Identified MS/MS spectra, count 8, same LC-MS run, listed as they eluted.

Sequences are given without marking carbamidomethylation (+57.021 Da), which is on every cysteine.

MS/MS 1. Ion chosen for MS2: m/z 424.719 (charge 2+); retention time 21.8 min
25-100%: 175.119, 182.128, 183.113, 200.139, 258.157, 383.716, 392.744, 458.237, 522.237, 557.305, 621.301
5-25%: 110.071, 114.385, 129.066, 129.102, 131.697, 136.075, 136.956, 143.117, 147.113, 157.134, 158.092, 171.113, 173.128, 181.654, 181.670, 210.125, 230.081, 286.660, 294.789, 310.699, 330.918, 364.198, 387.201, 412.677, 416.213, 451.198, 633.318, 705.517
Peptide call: QVVAEM[Oxidation]R (almost certain)
Matched peaks: 175.119: y(1)+; 451.198: y(3)+; 522.237: y(4)+; 621.301: y(5)+; 158.092: y(1)-NH3+; 258.157: y(2)-CH4SO+; 387.201: y(3)-CH4SO+; 458.237: y(4)-CH4SO+; 557.305: y(5)-CH4SO+; 210.125: b(2)-H2O+; 200.139: a(2)+; 416.213: p-NH3++

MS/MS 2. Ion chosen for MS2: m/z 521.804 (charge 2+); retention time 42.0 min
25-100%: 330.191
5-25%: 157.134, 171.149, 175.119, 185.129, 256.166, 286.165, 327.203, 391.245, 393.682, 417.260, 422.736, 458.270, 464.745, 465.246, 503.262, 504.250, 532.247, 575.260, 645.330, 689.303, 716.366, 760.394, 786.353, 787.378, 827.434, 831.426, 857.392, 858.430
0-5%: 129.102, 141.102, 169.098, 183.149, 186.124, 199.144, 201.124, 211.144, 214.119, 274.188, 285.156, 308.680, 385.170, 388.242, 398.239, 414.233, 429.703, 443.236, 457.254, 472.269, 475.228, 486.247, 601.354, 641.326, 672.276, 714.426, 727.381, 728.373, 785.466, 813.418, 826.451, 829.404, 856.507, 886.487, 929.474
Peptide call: VVVEIDGRR (highly likely)
Matched peaks: 175.119: y(1)+; 388.242: y(3)+; 308.680: y(5)++; 422.736: y(7)++; 472.269: y(8)++; 199.144: b(2)+; 486.247: y(4)-NH3+; 727.381: y(6)-H2O+; 728.373: y(6)-NH3+; 826.451: y(7)-H2O+; 827.434: y(7)-NH3+; 171.149: a(2)+
Further peaks fit a co-eluting peptide: LAAAALGGNER, charge 2, m/z 521.79; its peaks: 185.129: b(2)+; 256.166: b(3)+; 327.203: b(4)+; 398.239: b(5)+; 475.228: y(4)+; 532.247: y(5)+; 645.330: y(6)+; 716.366: y(7)+; 929.474: y(10)+

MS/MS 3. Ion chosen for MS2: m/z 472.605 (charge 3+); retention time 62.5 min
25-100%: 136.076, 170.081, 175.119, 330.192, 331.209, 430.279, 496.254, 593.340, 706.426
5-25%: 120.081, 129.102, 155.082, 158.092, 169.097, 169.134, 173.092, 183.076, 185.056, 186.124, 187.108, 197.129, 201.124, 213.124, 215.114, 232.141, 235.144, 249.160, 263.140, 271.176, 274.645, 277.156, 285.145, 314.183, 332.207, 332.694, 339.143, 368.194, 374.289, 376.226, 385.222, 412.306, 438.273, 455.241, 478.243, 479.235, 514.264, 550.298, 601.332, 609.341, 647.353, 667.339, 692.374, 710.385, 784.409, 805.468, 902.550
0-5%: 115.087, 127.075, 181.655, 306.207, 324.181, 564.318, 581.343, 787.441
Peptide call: EAGKQPVLYVVGR (almost certain)
Matched peaks: 175.119: y(1)+; 232.141: y(2)+; 331.209: y(3)+; 430.279: y(4)+; 593.340: y(5)+; 706.426: y(6)+; 902.550: y(8)+; 514.264: b(5)+; 710.385: b(7)+; 158.092: y(1)-NH3+; 215.114: y(2)-NH3+; 314.183: y(3)-NH3+; 183.076: b(2)-H2O+; 368.194: b(4)-H2O+; 496.254: b(5)-H2O+; 692.374: b(7)-H2O+; 805.468: b(8)-H2O+; 173.092: a(2)+; 169.134: int PV-CO; 186.124: int GK; 197.129: int PV; 235.144: int YV-CO; 249.160: int LY-CO; 263.140: int YV; 277.156: int LY; 376.226: int VLY; 385.222: int AGKQ; 438.273: int QPVL; 136.076: Y immonium

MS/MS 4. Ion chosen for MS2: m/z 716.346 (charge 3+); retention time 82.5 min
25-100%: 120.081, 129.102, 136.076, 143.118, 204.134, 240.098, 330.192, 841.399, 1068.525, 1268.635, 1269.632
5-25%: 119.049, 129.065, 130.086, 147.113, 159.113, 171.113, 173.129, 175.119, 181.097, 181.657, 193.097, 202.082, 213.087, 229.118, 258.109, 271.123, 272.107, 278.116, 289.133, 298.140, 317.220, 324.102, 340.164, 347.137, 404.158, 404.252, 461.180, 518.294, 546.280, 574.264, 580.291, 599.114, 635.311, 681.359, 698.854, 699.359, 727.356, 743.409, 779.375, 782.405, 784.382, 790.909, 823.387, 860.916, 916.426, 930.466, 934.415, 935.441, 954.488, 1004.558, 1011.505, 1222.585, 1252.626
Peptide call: GIEQYCKPGANFTYNSIGK (almost certain)
Matched peaks: 147.113: y(1)+; 204.134: y(2)+; 317.220: y(3)+; 159.113: y(3)++; 404.252: y(4)+; 518.294: y(5)+; 681.359: y(6)+; 782.405: y(7)+; 1268.635: y(12)+; 171.113: b(2)+; 129.102: y(1)-H2O+; 130.086: y(1)-NH3+; 143.118: a(2)+; 340.164: int PGAN; 120.081: F immonium; 136.076: Y immonium

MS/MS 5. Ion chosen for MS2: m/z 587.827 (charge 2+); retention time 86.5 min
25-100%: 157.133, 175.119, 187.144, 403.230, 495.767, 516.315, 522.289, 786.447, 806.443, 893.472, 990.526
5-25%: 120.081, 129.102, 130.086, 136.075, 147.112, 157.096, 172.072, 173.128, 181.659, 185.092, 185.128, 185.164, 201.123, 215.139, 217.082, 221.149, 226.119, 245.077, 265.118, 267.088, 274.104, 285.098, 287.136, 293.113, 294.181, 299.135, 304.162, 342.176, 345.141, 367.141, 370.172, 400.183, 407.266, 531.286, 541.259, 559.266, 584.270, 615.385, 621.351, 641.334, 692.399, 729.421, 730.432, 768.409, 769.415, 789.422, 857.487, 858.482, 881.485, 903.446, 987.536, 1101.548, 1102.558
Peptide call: LAPSNAVDLFK (almost certain)
Matched peaks: 147.112: y(1)+; 294.181: y(2)+; 407.266: y(3)+; 522.289: y(4)+; 692.399: y(6)+; 806.443: y(7)+; 893.472: y(8)+; 990.526: y(9)+; 495.767: y(9)++; 531.286: y(10)++; 185.128: b(2)+; 881.485: b(9)+; 129.102: y(1)-H2O+; 130.086: y(1)-NH3+; 789.422: y(7)-NH3+; 157.133: a(2)+; 299.135: int PSN; 370.172: int APSN; 400.183: int NAVD; 584.270: int PSNAVD; 120.081: F immonium
Further peaks fit a co-eluting peptide: TLGTDAVDEAGNVIVER, charge 3, m/z 586.97; its peaks: 175.119: y(1)+; 215.139: b(2)+; 304.162: y(2)+; 403.230: y(3)+; 516.315: y(4)+; 615.385: y(5)+; 729.421: y(6)+; 786.447: y(7)+; 857.487: y(8)+; 1101.548: y(10)+

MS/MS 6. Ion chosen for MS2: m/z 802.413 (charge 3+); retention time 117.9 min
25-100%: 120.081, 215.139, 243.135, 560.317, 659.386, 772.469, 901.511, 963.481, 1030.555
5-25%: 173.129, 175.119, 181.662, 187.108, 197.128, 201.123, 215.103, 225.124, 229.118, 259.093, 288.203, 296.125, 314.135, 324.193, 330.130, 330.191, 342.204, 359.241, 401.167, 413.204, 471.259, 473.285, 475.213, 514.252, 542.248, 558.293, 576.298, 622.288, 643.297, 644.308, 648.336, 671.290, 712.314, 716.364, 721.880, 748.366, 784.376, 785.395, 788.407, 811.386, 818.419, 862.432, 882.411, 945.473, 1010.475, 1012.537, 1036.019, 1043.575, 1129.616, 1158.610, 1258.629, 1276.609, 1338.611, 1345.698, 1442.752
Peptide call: ELVFSSAQTPSEVEELVSNALR (almost certain)
Matched peaks: 175.119: y(1)+; 288.203: y(2)+; 359.241: y(3)+; 473.285: y(4)+; 560.317: y(5)+; 659.386: y(6)+; 772.469: y(7)+; 901.511: y(8)+; 1030.555: y(9)+; 1129.616: y(10)+; 1345.698: y(12)+; 1442.752: y(13)+; 721.880: y(13)++; 243.135: b(2)+; 342.204: b(3)+; 576.298: b(5)+; 862.432: b(8)+; 963.481: b(9)+; 1276.609: b(12)+; 1012.537: y(9)-H2O+; 225.124: b(2)-H2O+; 324.193: b(3)-H2O+; 471.259: b(4)-H2O+; 558.293: b(5)-H2O+; 716.364: b(7)-H2O+; 945.473: b(9)-H2O+; 215.139: a(2)+; 187.108: int VS; 201.123: int EV-CO; 229.118: int EV; 259.093: int EE; 296.125: int PSE-H2O; 314.135: int PSE; 413.204: int PSEV; 542.248: int PSEVE; 671.290: int PSEVEE; 120.081: F immonium

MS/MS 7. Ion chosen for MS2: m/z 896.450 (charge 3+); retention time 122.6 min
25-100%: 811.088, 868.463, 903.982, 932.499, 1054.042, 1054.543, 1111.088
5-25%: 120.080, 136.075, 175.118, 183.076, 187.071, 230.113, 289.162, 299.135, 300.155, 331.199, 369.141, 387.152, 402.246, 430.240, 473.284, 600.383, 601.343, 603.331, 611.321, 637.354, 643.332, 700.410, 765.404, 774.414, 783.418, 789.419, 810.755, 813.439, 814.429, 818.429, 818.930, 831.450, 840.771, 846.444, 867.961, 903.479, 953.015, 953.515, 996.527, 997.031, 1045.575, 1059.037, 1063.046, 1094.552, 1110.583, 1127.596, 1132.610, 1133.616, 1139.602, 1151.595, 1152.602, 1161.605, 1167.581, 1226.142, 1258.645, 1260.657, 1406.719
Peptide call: EAGELACNTLVATVMSNLGLHLAM[Oxidation]R (highly likely)
Matched peaks: 175.118: y(1)+; 643.332: y(5)+; 813.439: y(7)+; 1127.596: y(10)+; 1258.645: y(11)+; 765.404: y(14)++; 1059.037: y(19)++; 1094.552: y(20)++; 387.152: b(4)+; 1110.583: y(10)-NH3+; 183.076: b(2)-H2O+; 369.141: b(4)-H2O+; 230.113: a(3)+
Further peaks fit a co-eluting peptide: TQIADRPARPDETLAVAVSDITQSLTMVQAINR, charge 4, m/z 895.98; its peaks: 289.162: y(2)+; 402.246: y(3)+; 473.284: y(4)+; 601.343: y(5)+; 700.410: y(6)+; 831.450: y(7)+; 932.499: y(8)+; 1045.575: y(9)+; 1132.610: y(10)+

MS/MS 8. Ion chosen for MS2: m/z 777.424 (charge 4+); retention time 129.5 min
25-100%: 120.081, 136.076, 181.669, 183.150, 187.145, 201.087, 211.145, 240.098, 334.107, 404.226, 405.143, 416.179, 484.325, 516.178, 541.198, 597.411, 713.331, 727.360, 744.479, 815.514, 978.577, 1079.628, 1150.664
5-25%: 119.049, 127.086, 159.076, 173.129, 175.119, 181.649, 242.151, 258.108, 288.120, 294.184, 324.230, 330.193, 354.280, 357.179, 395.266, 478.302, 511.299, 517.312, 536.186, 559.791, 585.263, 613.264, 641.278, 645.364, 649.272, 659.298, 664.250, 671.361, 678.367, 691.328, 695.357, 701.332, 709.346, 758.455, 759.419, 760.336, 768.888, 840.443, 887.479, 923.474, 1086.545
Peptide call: SAEQPTIIYTLTDEAPLLATYAFLPIVR (highly likely)
Matched peaks: 175.119: y(1)+; 484.325: y(4)+; 597.411: y(5)+; 744.479: y(6)+; 815.514: y(7)+; 978.577: y(8)+; 1079.628: y(9)+; 1150.664: y(10)+; 159.076: b(2)+; 288.120: b(3)+; 416.179: b(4)+; 727.360: b(7)+; 840.443: b(8)+; 709.346: b(7)-H2O+; 1086.545: b(10)-H2O+; 183.150: int PL-CO; 201.087: int AE; 211.145: int PL; 240.098: int EQ-H2O; 258.108: int EQ; 324.230: int PLL; 395.266: int APLL; 120.081: F immonium; 136.076: Y immonium

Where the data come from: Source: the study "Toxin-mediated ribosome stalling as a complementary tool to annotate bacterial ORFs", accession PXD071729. organism=Mycobacterium tuberculosis H37Rv. The proteins underwent trypsin digestion. The mass spectrometer was Orbitrap Eclipse.